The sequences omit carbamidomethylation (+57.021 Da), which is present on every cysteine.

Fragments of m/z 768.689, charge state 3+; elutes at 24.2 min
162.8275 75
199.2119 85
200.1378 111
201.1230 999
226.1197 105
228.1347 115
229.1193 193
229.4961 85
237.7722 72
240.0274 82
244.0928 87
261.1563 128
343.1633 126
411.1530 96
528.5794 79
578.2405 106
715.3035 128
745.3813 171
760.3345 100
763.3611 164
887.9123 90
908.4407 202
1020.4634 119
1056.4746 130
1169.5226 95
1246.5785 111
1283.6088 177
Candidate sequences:
- DINSTTFNQNINNLHDDSNK (prob. 0.90)
Modifications: none
Chemical formula: C94H146N30O38
Theoretical neutral mass: 2303.0414 Da
Explained intensity: 56%
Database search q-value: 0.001
Neutral mass: 2303.045 Da
Order not shown by the fragments: D1-I2, S4-F7, N8-Q9, N10-I11, N12-L14, D16-S18, N19-K20
What each peak is: 201.1230: a2; 228.1347: IN internal; 229.1193: b2; 261.1563: y2; 343.1633: b3; 578.2405: y5; 715.3035: y6; 763.3611: y13(2+); 1056.4746: y9; 1283.6088: y11

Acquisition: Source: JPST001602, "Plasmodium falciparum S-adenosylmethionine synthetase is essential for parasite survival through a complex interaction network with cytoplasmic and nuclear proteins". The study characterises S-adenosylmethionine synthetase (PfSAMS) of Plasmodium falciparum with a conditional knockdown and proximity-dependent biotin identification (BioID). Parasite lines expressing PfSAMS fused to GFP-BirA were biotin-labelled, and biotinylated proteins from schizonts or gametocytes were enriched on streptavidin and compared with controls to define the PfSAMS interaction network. Experimental condition: organism: Plasmodium falciparum; strain: NF54; extract: streptavidin pull-down of biotinylated proteins; method: nanoLC-MS/MS Orbitrap Exploris 480 DDA positive mode. Digest: trypsin. Fragment ions were generated by HCD.